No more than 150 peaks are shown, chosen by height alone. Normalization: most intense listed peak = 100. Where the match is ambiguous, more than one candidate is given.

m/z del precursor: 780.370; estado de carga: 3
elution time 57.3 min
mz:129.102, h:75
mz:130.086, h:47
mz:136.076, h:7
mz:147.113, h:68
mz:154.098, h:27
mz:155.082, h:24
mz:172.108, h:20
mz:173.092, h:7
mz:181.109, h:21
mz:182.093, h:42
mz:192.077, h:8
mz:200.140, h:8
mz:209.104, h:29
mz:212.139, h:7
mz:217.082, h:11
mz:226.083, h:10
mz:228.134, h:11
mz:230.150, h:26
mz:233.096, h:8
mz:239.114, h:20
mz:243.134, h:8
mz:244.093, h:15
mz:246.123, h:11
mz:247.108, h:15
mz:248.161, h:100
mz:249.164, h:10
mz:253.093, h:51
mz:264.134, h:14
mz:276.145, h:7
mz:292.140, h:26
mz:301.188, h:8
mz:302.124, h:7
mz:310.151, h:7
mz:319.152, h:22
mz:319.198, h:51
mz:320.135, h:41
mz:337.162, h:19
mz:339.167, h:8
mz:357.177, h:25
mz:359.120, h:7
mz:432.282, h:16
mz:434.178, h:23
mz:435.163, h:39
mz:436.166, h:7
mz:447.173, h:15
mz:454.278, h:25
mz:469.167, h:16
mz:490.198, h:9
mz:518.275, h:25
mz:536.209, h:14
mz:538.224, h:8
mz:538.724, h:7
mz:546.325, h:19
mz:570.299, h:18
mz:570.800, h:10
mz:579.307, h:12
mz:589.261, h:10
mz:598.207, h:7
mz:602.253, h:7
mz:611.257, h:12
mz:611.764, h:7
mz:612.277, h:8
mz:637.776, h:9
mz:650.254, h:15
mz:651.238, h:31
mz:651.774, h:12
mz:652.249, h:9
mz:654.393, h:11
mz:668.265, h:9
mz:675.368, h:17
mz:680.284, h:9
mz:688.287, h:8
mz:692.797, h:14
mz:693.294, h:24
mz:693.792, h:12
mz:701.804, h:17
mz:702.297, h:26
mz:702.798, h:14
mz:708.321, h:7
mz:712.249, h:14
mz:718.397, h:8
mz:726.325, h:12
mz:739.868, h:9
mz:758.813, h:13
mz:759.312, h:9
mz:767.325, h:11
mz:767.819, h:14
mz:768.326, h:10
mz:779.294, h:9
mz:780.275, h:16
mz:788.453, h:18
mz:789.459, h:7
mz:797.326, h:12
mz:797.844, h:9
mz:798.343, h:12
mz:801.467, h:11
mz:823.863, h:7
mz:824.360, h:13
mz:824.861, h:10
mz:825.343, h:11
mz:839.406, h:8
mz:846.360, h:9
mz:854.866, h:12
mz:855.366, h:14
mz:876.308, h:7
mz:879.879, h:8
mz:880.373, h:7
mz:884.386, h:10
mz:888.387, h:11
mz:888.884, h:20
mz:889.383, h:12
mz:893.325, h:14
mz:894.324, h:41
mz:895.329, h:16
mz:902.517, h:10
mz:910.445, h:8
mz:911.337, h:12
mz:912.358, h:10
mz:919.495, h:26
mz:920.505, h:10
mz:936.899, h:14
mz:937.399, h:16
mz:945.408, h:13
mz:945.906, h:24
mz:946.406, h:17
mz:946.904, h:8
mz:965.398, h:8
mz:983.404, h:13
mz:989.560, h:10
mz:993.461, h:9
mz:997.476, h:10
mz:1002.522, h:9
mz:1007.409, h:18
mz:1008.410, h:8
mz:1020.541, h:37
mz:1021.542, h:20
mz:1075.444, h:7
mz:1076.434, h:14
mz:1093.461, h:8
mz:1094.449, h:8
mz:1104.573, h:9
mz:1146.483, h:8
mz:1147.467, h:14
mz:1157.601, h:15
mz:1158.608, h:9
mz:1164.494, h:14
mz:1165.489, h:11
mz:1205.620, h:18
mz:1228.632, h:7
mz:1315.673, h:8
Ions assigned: 147.11: y(1); 248.16: y(2); 319.20: y(3); 432.28: y(4); 546.33: y(5); 675.37: y(6); 788.45: y(7); 919.50: y(8); 1020.54: y(9); 1157.60: y(10); 579.31: y(10)++; 1228.63: y(11); 1315.67: y(12); 337.16: b(3); 668.27: b(6); 129.10: y(1)-H2O; 130.09: y(1)-NH3; 230.15: y(2)-H2O; 301.19: y(3)-H2O; 1002.52: y(9)-H2O; 570.30: y(10)-H2O++; 993.46: y(18)-NH3++; 182.09: b(2)-H2O; 319.15: b(3)-H2O; 320.14: b(3)-NH3; 434.18: b(4)-H2O; 435.16: b(4)-NH3; 536.21: b(5)-NH3; 650.25: b(6)-H2O; 651.24: b(6)-NH3; 894.32: b(8)-NH3; 447.17: b(8)-H2O++; 1007.41: b(9)-NH3; 1093.46: b(10)-H2O; 1094.45: b(10)-NH3; 1164.49: b(11)-H2O; 651.77: b(12)-NH3++; 701.80: b(13)-H2O++; 702.30: b(13)-NH3++; 767.33: b(14)-H2O++; 767.82: b(14)-NH3++; 823.86: b(15)-H2O++; 824.36: b(15)-NH3++; 888.39: b(16)-H2O++; 888.88: b(16)-NH3++; 945.41: b(17)-H2O++; 945.91: b(17)-NH3++; 172.11: a(2); 155.08: int. AT-H2O; 173.09: int. AT; 181.11: int. AH-CO; 200.14: int. NL-CO; 209.10: int. AH; 217.08: int. DT; 226.08: int. EN-H2O; 228.13: int. NL; 233.10: int. TM; 239.11: int. HT; 243.13: int. LE; 244.09: int. EN; 253.09: int. HD; 292.14: int. AHT-H2O; 310.15: int. AHT; 339.17: int. ENL-H2O; 357.18: int. ENL; 359.12: int. DEN; 469.17: int. HDTD; 249.16: y(2) 13C; 436.17: b(4)-NH3 13C; 570.80: y(10)-H2O++ 13C; 702.80: b(13)-NH3++ 13C; 768.33: b(14)-NH3++ 13C; 789.46: y(7) 13C; 824.86: b(15)-NH3++ 13C; 889.38: b(16)-NH3++ 13C; 895.33: b(8)-NH3 13C; 920.51: y(8) 13C; 946.41: b(17)-NH3++ 13C; 946.90: b(17)-NH3++ 13C2; 1008.41: b(9)-NH3 13C; 1021.54: y(9) 13C; 1158.61: y(10) 13C; 1165.49: b(11)-H2O 13C
Best match: QAHDTDENLSAHTMLENLATK
P(correct): 0.99
Theoretical neutral mass: 2338.0859 Da
Explained intensity: 69%
Bonds covered: 14 of 20
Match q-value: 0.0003
Protein's organism: Treponema denticola
Neutral mass: 2338.088 Da

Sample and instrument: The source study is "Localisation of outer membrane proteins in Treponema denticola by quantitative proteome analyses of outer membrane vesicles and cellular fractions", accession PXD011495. The material is from Treponema denticola ATCC 35405. The peptides come from proteins digested with trypsin. Spectra were recorded on Q Exactive using HCD fragmentation.